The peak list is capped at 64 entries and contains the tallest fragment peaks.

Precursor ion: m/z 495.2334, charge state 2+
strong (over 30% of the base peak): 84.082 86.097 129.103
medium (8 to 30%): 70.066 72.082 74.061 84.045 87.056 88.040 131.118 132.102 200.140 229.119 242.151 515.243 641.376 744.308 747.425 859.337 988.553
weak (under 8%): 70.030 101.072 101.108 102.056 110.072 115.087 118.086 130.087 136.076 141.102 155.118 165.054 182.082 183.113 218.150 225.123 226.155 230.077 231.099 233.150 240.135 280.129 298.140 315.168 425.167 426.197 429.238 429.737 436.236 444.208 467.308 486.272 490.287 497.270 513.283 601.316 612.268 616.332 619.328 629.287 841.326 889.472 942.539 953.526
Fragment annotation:
mz,ion
84.045,imm(E-H2O)
84.082,imm(K-NH3)
86.097,imm(L/I)
87.056,imm(N)
88.040,imm(D)
101.108,a1
102.056,imm(E)
132.102,y1
183.113,b2-NH3
200.140,b2
229.119,y2-NH3
298.140,b3-NH3
315.168,b3
426.197,b4-H2O
444.208,b4
515.243,b5
612.268,b6-NH3
629.287,b6
744.308,b7
841.326,b8-NH3
Match: KADEANDNL (very strong, 99%)
Calculated monoisotopic mass: 988.4462 Da
Error: +6.2 ppm
Matched intensity: 46%
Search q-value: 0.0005
Species: Homo sapiens

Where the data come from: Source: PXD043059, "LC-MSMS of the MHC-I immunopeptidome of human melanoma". Sampled organism(s): Homo sapiens. Conditions of this sample: extract: MHC class I immunoprecipitated peptides. The analysis was done without digesting the sample with a protease. Run on orbitrap.